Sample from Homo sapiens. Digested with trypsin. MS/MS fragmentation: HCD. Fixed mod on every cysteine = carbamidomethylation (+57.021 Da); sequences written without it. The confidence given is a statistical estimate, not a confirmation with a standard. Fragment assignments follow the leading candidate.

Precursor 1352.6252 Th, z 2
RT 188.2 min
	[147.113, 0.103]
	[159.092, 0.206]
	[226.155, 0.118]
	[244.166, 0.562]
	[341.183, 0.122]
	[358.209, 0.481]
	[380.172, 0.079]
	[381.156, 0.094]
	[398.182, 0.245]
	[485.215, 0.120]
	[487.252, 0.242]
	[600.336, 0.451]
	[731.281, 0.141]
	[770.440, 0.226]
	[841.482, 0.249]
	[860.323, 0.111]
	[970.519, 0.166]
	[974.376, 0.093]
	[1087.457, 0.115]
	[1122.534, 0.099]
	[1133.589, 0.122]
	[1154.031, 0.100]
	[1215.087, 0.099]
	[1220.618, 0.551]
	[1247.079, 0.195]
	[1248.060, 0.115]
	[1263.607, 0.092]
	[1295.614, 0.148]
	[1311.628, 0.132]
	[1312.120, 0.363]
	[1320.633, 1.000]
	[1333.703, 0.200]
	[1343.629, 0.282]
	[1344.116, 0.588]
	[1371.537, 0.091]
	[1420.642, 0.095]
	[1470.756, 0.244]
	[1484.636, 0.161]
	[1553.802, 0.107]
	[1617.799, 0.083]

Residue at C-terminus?
Lysine, K.

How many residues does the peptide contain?
Peptide length = 23 residues.

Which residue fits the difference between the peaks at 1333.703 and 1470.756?
The two peaks differ by 137.053; this matches histidine (H), residue mass 137.059.

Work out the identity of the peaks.
y1 +K 147.113 | y2 +P 244.166 | y3 +N 358.209 | y4 +E 487.252 | y5 +L 600.336 | y7 +GI 770.440 | y8 +A 841.482 | y9 +E 970.519 | y10 +Y 1133.589 | y11 +S 1220.618 | y12 +I 1333.703 | y13 +H 1470.756 | y14 +M[+15.9949] 1617.799 | y20++ 1154.031 | y21++ +W 1247.079 | y22++ +P 1295.614 | b3 +NPW 398.182 | b4 +S 485.215 | b6 +MD 731.281 | b7 +E 860.323 | b8 +N 974.376 | b9 +L 1087.457 | b11 +M[+15.9949]H 1371.537 | b12 +I 1484.636 | y2-H2O 226.155 | y3-NH3 341.183 | y14-CH4SO 1553.802 | y22-CH4SO++ 1263.607 | b3-H2O 380.172 | b3-NH3 381.156 | b12-CH4SO 1420.642 | prec-CH4SO++ 1320.633 | prec-H2O++ 1343.629 | prec-NH3++ 1344.116 | W immonium 159.092

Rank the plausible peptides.
NPWSMDENLM[+15.9949]HISYEAGILENPK (high)

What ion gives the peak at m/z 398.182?
m/z 398.182, ion b3, the first 3 residues (NPW), charge 1+.

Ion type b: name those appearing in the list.
b3, b4, b6, b7, b8, b9, b11 and b12.

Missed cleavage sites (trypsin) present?
No.